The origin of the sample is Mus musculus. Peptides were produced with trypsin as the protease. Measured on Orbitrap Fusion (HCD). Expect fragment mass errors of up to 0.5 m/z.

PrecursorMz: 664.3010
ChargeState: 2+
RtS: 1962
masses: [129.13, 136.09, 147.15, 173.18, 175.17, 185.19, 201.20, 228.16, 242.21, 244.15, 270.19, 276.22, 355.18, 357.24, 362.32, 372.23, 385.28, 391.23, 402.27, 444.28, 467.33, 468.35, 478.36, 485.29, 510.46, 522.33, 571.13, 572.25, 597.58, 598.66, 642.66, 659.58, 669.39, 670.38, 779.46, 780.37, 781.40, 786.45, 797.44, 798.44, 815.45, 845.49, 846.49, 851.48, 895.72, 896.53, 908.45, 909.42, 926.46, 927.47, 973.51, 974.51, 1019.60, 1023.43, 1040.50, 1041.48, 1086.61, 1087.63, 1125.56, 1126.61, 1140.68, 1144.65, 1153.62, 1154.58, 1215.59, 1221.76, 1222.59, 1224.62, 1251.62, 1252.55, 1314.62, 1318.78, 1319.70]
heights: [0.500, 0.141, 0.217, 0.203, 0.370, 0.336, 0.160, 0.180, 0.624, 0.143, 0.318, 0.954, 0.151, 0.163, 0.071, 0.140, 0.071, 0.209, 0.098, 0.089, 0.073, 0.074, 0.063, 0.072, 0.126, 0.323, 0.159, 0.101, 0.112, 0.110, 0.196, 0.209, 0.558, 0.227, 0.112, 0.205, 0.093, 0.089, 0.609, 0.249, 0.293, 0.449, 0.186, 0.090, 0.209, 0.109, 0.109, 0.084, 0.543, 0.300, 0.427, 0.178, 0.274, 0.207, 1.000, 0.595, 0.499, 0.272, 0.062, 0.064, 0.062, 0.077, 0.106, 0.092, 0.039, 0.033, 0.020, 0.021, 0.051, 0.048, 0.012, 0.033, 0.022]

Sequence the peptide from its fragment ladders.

The precursor appears at m/z 664.3010 with charge 2+; its neutral mass is 1326.587 Da.

y ions: C-terminus first, starting mass water plus a proton (19.018):
y2 276.22: +257.20 = a gap that may be A + W, or E + K/Q, or R + T (this step gives no order)
y3 391.23: +115.01 = D
y4 522.33: +131.10 = M
y5 669.39: +147.06 = F
y6 797.44: +128.05 = K/Q
y7 926.46: +129.02 = E
y8 1040.50: +114.04 = N
y9 1153.62: +113.12 = L/I
Remaining mass between the last y ion and MH+: 173.97 = a gap that may be A + C, or S + S (this step gives no order)

What the steps support is [173.97 Da]LNE(K/Q)FMD[257.20 Da]; they leave the rest open. L is written for L/I.

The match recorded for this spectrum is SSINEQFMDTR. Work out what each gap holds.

173.97 Da is SS, whose residues add up to 174.064.
257.20 Da is TR, whose residues add up to 257.149.
The peptide's calculated mass is 1326.587 Da.

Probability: 99%
Fragment annotation: 147.15 is a2+ | 175.17 is y1+ or b2+ | 270.19 is b3-H2O+ | 276.22 is y2+ | 385.28 is b4-NH3+ | 391.23 is y3+ | 402.27 is b4+ | 522.33 is y4+ | 669.39 is y5+ | 670.38 is y5+ isotope | 779.46 is y6-H2O+ | 780.37 is y6-NH3+ | 781.40 is y6-NH3+ isotope | 797.44 is y6+ | 798.44 is y6+ isotope | 908.45 is y7-H2O+ | 926.46 is y7+ | 927.47 is y7+ isotope | 1040.50 is y8+ | 1041.48 is y8+ isotope | 1125.56 is a10+ | 1153.62 is y9+ | 1154.58 is y9+ isotope